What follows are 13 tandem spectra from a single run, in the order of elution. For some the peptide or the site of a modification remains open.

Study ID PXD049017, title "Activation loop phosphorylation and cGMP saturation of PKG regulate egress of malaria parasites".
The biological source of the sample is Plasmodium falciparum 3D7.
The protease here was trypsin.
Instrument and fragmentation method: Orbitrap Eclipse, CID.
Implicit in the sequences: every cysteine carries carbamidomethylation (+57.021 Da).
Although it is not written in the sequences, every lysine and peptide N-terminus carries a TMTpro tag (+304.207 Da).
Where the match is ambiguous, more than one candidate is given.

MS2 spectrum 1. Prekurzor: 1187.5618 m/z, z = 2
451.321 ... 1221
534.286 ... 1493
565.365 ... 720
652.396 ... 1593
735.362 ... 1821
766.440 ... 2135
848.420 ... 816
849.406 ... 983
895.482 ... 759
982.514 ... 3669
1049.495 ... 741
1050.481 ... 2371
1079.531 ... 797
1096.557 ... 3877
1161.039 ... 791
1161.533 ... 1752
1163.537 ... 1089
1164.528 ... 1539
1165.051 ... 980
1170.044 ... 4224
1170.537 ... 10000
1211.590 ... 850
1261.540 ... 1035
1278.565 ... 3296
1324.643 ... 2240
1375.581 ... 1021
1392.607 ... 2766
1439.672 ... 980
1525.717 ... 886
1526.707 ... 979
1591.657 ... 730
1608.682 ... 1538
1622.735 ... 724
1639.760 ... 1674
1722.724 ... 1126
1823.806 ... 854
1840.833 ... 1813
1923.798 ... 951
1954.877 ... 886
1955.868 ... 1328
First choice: N[Deamidated]NSNNSNNNNSENSNK
Posterior probability: 50%
Could also be: NN[Deamidated]SNNSNNNNSENSNK 50%
These differ only in where the modification sits.
Protein match: histidine--tRNA ligase (PF3D7_1445100, Q8IL22)
Precursor neutral mass: 2373.109 Da
Peaks accounted for, assuming the first:
y(1)+: 451.321
b(2)+: 534.286
y(2)+: 565.365
y(3)+: 652.396
b(4)+: 735.362
y(4)+: 766.440
b(5)+: 849.406
y(5)+: 895.482
y(6)+: 982.514
b(7)+: 1050.481
y(7)-NH3+: 1079.531
y(7)+: 1096.557
b(8)+: 1164.528
b(9)-NH3+: 1261.540
b(9)+: 1278.565
y(9)+: 1324.643
b(10)-NH3+: 1375.581
b(10)+: 1392.607
y(11)+: 1525.717
b(12)-NH3+: 1591.657
b(12)+: 1608.682
y(12)-NH3+: 1622.735
y(12)+: 1639.760
b(13)+: 1722.724
y(14)-NH3+: 1823.806
y(14)+: 1840.833
b(15)+: 1923.798
y(15)+: 1954.877
y(15)+ isotope: 1955.868

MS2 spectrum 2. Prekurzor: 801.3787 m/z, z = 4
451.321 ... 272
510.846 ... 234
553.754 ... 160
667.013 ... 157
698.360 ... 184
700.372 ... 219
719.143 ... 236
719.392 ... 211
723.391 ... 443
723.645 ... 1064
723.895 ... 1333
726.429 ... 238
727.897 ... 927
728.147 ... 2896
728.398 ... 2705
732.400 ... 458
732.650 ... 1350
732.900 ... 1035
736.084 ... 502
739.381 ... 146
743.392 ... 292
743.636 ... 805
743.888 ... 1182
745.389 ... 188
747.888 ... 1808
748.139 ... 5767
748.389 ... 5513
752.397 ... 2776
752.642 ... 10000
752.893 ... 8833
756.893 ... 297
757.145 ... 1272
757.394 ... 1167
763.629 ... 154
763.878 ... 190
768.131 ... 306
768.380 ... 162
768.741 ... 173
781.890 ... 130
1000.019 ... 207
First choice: NS[Phospho]S[Phospho]QHSVGSHS[Phospho]VSSQEHKK
Posterior probability: 5%
Could also be: NSS[Phospho]QHS[Phospho]VGSHS[Phospho]VSSQEHKK 5%; NS[Phospho]S[Phospho]QHSVGS[Phospho]HSVSSQEHKK 5%; NS[Phospho]SQHS[Phospho]VGSHS[Phospho]VSSQEHKK 5%
These differ only in where the modification sits.
Precursor neutral mass: 3201.486 Da
Peaks accounted for, assuming the first:
y(1)+: 451.321
y(3)++: 510.846
b(7)-H3PO4++: 553.754
y(12)+++: 667.013
y(7)++: 726.429
y(12)++: 1000.019

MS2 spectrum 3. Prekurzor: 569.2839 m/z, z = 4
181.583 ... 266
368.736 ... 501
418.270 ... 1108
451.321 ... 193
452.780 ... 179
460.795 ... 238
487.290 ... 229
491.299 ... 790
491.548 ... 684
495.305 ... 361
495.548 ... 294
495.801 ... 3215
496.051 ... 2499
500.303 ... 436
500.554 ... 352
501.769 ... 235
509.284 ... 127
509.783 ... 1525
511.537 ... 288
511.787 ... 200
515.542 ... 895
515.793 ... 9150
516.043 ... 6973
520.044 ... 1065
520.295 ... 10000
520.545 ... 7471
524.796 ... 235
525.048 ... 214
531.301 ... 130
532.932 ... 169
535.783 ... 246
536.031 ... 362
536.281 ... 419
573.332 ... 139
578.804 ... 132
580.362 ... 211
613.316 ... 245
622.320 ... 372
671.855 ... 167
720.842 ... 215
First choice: S[Phospho]NKSS[Phospho]S[Phospho]VREK
Posterior probability: 80%
Could also be: S[Phospho]NKS[Phospho]SS[Phospho]VREK 5%
These differ only in where the modification sits.
Protein match: Nuclear polyadenylated RNA-binding protein NAB2, putative (PF3D7_0623100, C6KT67)
Precursor neutral mass: 2273.106 Da
Peaks accounted for, assuming the first:
y(3)++: 368.736
y(4)++: 418.270
y(1)+: 451.321
y(5)-H3PO4++: 452.780
b(3)-H3PO4++: 460.795
y(5)++: 501.769
b(3)++: 509.783
y(6)-H3PO4++: 536.281
y(2)+: 580.362
b(7)-H3PO4++: 720.842

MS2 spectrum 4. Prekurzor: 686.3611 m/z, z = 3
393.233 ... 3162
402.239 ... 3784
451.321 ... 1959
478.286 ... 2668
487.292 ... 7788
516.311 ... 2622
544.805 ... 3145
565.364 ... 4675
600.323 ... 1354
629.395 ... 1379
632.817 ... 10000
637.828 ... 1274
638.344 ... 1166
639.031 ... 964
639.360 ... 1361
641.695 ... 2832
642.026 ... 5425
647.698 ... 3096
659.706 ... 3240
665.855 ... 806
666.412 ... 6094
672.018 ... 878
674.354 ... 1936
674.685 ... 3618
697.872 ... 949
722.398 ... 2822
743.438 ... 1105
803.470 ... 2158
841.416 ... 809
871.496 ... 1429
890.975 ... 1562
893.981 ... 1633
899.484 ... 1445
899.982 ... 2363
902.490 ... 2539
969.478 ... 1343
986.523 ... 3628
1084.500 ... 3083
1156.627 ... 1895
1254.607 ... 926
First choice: AGT[Phospho]LNQN[Deamidated]GIHTNK
Posterior probability: 90%
Modifications: phosphorylation on T3 and deamidation on N7
Precursor mass error: +0.7 ppm
Share of listed intensity explained: 57%
Cleavages seen: 9 of 12
Protein match: Protein CINCH (PF3D7_0407800, Q9U0K8)
Precursor neutral mass: 2056.061 Da
Peaks accounted for:
y(4)-H2O++: 393.233
y(4)++: 402.239
y(1)+: 451.321
y(6)-H2O++: 478.286
y(6)++: 487.292
b(3)-H3PO4+: 516.311
y(7)++: 544.805
y(2)+: 565.364
y(8)-NH3++: 600.323
b(4)-H3PO4+: 629.395
y(9)++: 665.855
y(3)+: 666.412
b(11)-H3PO4++: 697.872
y(10)++: 722.398
b(5)-H3PO4+: 743.438
y(4)+: 803.470
b(5)+: 841.416
b(6)-H3PO4+: 871.496
b(6)+: 969.478
b(7)-H3PO4+: 986.523
b(7)+: 1084.500
b(9)-H3PO4+: 1156.627
b(9)+: 1254.607

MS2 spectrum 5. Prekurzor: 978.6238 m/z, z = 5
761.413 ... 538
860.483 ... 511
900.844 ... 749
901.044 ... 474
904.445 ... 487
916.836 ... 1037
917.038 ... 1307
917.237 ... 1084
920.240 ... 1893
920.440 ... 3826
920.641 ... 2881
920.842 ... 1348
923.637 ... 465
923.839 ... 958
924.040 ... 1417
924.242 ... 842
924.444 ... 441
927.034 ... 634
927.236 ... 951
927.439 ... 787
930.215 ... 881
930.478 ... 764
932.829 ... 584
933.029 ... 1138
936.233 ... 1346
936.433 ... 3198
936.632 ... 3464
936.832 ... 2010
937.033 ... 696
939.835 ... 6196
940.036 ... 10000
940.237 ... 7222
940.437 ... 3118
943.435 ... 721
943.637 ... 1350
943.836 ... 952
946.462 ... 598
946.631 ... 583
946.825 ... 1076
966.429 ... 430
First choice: unidentified
Precursor neutral mass: 4888.083 Da

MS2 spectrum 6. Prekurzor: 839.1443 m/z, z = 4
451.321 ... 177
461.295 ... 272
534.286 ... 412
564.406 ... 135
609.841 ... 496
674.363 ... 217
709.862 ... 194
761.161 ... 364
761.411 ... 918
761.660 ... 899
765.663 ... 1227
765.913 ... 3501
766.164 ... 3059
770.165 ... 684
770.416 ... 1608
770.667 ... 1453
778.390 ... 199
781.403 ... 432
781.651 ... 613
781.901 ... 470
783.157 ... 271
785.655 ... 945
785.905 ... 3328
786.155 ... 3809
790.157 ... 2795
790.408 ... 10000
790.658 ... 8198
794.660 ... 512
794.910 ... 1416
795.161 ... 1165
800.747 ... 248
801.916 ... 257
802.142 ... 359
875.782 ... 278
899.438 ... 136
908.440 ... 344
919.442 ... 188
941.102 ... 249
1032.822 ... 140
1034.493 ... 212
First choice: NDHKDES[Phospho]SVHS[Phospho]FNS[Phospho]SRLNK
Posterior probability: 25%
Could also be: NDHKDESS[Phospho]VHS[Phospho]FNS[Phospho]SRLNK 25%; NDHKDES[Phospho]SVHSFNS[Phospho]S[Phospho]RLNK 10%; NDHKDESS[Phospho]VHSFNS[Phospho]S[Phospho]RLNK 10%
These differ only in where the modification sits.
Precursor neutral mass: 3352.548 Da
Peaks accounted for, assuming the first:
y(1)+: 451.321
y(5)++: 461.295
b(2)+: 534.286
b(5)++: 609.841
b(6)++: 674.363
y(9)-H3PO4++: 709.862
y(10)-H3PO4++: 778.390
b(10)++: 919.442

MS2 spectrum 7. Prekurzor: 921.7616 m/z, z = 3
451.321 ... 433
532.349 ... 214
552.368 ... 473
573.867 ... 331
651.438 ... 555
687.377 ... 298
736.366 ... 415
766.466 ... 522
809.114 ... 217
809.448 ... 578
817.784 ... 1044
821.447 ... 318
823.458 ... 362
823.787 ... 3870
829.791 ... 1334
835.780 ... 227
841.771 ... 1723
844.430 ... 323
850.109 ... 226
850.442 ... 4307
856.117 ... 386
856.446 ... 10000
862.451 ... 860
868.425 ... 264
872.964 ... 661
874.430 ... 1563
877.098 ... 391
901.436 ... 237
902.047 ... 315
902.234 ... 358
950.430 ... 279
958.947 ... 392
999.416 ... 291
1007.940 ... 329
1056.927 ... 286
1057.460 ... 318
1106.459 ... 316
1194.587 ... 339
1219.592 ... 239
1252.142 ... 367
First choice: RKTS[Phospho]T[Phospho]ES[Phospho]EDDDVTK
Posterior probability: 60%
Could also be: RKT[Phospho]ST[Phospho]ES[Phospho]EDDDVTK 20%; RKT[Phospho]S[Phospho]TES[Phospho]EDDDVTK 5%
These differ only in where the modification sits.
Protein match: Uncharacterized protein (PF3D7_0521000, Q8I3Q2)
Precursor neutral mass: 2762.263 Da
Peaks accounted for, assuming the first:
y(1)+: 451.321
b(4)-H3PO4++: 532.349
y(2)+: 552.368
y(3)+: 651.438
b(6)-H3PO4++: 687.377
b(6)++: 736.366
y(4)+: 766.466
b(10)-H3PO4++: 950.430
b(10)++: 999.416
b(11)-H3PO4++: 1007.940
b(11)++: 1056.927
b(12)++: 1106.459
y(8)-H3PO4+: 1194.587

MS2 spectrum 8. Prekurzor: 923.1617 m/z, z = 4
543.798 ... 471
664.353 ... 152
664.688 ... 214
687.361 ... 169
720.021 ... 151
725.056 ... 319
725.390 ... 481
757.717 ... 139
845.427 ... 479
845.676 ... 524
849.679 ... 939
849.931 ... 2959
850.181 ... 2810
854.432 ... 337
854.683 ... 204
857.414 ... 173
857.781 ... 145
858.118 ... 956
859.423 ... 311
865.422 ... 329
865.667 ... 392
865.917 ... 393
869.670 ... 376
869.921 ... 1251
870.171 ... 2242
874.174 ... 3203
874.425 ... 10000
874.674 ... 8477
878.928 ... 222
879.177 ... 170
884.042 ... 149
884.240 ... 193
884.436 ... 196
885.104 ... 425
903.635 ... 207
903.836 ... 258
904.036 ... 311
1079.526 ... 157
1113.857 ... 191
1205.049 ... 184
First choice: unknown
Precursor neutral mass: 3688.618 Da

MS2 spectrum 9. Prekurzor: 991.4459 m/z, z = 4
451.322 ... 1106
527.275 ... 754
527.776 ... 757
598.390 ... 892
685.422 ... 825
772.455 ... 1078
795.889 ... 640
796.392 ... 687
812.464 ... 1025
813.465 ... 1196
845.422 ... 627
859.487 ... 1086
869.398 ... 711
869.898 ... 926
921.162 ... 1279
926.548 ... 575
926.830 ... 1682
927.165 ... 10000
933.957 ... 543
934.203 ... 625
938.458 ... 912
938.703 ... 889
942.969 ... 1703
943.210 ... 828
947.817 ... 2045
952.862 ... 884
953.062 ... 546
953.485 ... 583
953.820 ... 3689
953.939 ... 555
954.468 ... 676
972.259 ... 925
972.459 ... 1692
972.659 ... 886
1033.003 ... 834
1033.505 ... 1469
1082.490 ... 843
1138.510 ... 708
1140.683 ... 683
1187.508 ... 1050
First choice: NSYNNRPS[Phospho]TS[Phospho]IHS[Phospho]ATVVSSGGNNNTSSSFK
Posterior probability: 15%
Could also be: NSYNNRPS[Phospho]TS[Phospho]IHSAT[Phospho]VVSSGGNNNTSSSFK 10%; NSYNNRPST[Phospho]S[Phospho]IHS[Phospho]ATVVSSGGNNNTSSSFK 10%; NSYNNRPS[Phospho]TS[Phospho]IHSATVVS[Phospho]SGGNNNTSSSFK 5%
These differ only in where the modification sits.
Precursor neutral mass: 3961.754 Da
Peaks accounted for, assuming the first:
y(1)+: 451.322
b(6)++: 527.275
b(6)++ isotope: 527.776
y(2)+: 598.390
y(3)+: 685.422
y(4)+: 772.455
y(13)++: 795.889
y(13)++ isotope: 796.392
y(14)++: 845.422
y(5)+: 859.487

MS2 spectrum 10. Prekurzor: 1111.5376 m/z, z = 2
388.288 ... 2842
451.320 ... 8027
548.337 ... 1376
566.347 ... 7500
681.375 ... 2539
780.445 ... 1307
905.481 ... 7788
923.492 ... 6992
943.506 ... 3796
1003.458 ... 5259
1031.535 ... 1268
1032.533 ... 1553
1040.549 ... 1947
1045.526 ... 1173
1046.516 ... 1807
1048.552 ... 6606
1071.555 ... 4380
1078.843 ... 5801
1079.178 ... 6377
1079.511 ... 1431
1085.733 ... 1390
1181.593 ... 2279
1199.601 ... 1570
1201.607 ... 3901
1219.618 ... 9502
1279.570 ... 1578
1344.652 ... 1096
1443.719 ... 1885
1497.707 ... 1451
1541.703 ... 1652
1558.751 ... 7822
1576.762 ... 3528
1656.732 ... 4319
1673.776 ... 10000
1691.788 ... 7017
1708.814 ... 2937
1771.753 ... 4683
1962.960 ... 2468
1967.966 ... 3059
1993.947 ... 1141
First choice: PRS[Phospho]YDFEYVDDK
Posterior probability: 98%
Modifications: phosphorylation on S3
Precursor mass error: +0.8 ppm
Share of listed intensity explained: 57%
Cleavages seen: 7 of 11
Protein match: Uncharacterized protein (PF3D7_1013200, Q8IJR3)
Precursor neutral mass: 2221.061 Da
Peaks accounted for:
y(1)+: 451.320
y(2)-H2O+: 548.337
y(2)+: 566.347
y(3)+: 681.375
y(4)+: 780.445
b(5)-H3PO4+: 905.481
y(5)+: 943.506
b(5)+: 1003.458
b(7)-H3PO4+: 1181.593
y(7)-H2O+: 1201.607
y(7)+: 1219.618
b(7)+: 1279.570
b(8)-H3PO4+: 1344.652
b(9)-H3PO4+: 1443.719
y(9)+: 1497.707
b(9)+: 1541.703
b(10)-H3PO4+: 1558.751
b(10)+: 1656.732
b(11)-H3PO4+: 1673.776
b(11)+: 1771.753

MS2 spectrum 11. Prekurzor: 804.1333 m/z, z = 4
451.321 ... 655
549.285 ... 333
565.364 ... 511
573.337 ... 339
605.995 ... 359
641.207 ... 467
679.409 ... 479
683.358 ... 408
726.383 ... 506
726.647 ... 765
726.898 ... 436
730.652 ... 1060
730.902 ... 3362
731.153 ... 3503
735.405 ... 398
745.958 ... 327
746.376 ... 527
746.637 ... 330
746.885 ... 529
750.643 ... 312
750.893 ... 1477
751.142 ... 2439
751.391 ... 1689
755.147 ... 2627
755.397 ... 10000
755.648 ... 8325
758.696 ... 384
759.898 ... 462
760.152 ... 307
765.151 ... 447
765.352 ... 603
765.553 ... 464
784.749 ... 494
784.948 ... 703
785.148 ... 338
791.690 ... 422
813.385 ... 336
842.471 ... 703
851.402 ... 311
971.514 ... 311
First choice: EDT[Phospho]LNLSRKS[Phospho]S[Phospho]YEYNNK
Posterior probability: 15%
Could also be: EDT[Phospho]LNLS[Phospho]RKS[Phospho]SYEYNNK 15%; EDT[Phospho]LNLS[Phospho]RKSS[Phospho]YEYNNK 15%; EDTLNLS[Phospho]RKS[Phospho]S[Phospho]YEYNNK 10%
These differ only in where the modification sits.
Precursor neutral mass: 3212.504 Da
Peaks accounted for, assuming the first:
y(1)+: 451.321
b(2)+: 549.285
y(2)+: 565.364
y(3)+: 679.409
y(4)+: 842.471
y(5)+: 971.514

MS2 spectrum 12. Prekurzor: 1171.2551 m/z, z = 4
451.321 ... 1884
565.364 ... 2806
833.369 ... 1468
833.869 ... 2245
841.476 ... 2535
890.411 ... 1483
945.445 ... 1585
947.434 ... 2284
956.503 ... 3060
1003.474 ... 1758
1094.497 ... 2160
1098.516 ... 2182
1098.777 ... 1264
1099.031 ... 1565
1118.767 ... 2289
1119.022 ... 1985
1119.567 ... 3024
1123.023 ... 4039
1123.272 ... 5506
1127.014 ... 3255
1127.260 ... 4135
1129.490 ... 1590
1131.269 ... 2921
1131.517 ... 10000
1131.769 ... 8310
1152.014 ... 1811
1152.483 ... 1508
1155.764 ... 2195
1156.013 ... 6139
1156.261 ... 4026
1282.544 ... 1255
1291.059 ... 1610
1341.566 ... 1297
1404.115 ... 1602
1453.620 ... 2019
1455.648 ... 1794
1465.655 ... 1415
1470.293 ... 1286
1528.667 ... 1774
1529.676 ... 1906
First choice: QQM[Oxidation]NNANEYDHININYDS[Phospho]NDECLETHYDFENK
Posterior probability: 40%
Could also be: QQM[Oxidation]NNANEYDHININYDSNDECLET[Phospho]HYDFENK 30%; QQM[Oxidation]NNANEYDHININY[Phospho]DSNDECLETHYDFENK 15%
These differ only in where the modification sits.
Protein match: SNARE associated Golgi protein, putative (PF3D7_1365700, Q8ID52)
Precursor neutral mass: 4680.991 Da
Peaks accounted for, assuming the first:
y(1)+: 451.321
y(2)+: 565.364
b(11)++: 833.369
b(11)++ isotope: 833.869
y(4)+: 841.476
y(5)+: 956.503
b(14)++: 1003.474
y(6)+: 1119.567
b(10)+: 1528.667
b(10)+ isotope: 1529.676

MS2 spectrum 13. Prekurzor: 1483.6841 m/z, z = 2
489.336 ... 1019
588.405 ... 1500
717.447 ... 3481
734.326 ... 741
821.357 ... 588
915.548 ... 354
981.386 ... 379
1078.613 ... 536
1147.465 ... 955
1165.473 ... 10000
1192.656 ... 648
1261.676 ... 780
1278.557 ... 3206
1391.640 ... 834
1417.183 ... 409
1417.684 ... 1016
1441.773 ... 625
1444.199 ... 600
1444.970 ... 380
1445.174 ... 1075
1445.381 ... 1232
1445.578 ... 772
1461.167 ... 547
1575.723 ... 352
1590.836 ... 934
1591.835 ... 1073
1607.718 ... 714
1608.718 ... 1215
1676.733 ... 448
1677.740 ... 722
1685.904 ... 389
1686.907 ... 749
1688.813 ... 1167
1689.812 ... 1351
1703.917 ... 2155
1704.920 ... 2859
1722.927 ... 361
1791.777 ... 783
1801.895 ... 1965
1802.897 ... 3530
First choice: AIVQ[Deamidated]PT[Phospho]YNSSEILPSCSPSGCASR
Posterior probability: 90%
Modifications: deamidation on Q4 and phosphorylation on T6
Precursor mass error: +0.4 ppm
Share of listed intensity explained: 82%
Cleavages seen: 10 of 23
Protein match: Pv-fam-g protein (PF3D7_1455300, Q8IKS5)
Precursor neutral mass: 2965.354 Da
Peaks accounted for:
b(2)+: 489.336
b(3)+: 588.405
b(4)+: 717.447
y(7)+: 734.326
y(8)+: 821.357
y(9)+: 981.386
y(11)-H2O+: 1147.465
y(11)+: 1165.473
b(9)-H3PO4+: 1261.676
y(12)+: 1278.557
y(13)+: 1391.640
b(11)+: 1575.723
b(12)-H3PO4+: 1590.836
b(12)-H3PO4+ isotope: 1591.835
y(15)+: 1607.718
y(15)+ isotope: 1608.718
y(16)-H2O+: 1676.733
y(16)-H2O+ isotope: 1677.740
b(12)+: 1688.813
b(12)+ isotope: 1689.812
b(13)-H3PO4+: 1703.917
b(13)-H3PO4+ isotope: 1704.920
y(17)-NH3+: 1791.777
b(13)+: 1801.895
b(13)+ isotope: 1802.897